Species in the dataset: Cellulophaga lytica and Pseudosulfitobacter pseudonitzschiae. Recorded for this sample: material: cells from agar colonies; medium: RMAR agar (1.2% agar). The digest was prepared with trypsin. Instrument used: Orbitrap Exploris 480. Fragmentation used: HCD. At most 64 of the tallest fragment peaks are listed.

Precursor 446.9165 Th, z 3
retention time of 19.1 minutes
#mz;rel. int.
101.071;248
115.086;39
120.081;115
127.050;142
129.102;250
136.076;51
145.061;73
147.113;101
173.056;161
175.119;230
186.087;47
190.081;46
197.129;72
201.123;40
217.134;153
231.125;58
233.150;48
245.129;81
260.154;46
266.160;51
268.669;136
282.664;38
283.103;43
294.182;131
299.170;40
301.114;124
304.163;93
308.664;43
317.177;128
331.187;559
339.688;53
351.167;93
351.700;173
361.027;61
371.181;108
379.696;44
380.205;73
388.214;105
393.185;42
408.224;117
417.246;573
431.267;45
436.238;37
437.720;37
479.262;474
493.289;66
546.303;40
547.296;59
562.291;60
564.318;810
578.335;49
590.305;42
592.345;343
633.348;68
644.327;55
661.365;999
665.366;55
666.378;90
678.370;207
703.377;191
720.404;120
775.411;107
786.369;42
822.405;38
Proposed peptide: KHNLANPFIER, 99%
Modified residues: none
Calculated mass: 1337.7204 Da
Mass error: +5.4 ppm
Bond coverage: 9 of 10
Protein match: Glutamyl-tRNA reductase (hemA, F0R9N9)
Residues: 134-144
Neutral mass: 1337.728 Da
Residues the ladder does not order: K1-H2
Fragment annotation: {"y1 +R": 175.119, "y2 +E": 304.163, "y3 +I": 417.246, "y5 +PF": 661.365, "y5++": 331.187, "b2 +KH": 266.160, "b3 +N": 380.205, "b4 +L": 493.289, "b5 +A": 564.318, "b5++": 282.664, "b6 +N": 678.370, "b6++": 339.688, "b7 +P": 775.411, "b7++": 388.214, "y4-H2O": 546.303, "b5-NH3": 547.296, "b7-NH3++": 379.696, "internal-AN": 186.087, "internal-PF-CO": 217.134, "internal-PF": 245.129, "internal-NLA": 299.170, "imm(F)": 120.081}
Apparently also in the isolation window: GDQLANFK [z=2] - y1 147.113, b2 173.056, y2 294.182, b3 301.114, y3 408.224, y4 479.262, y5 592.345, y6 720.404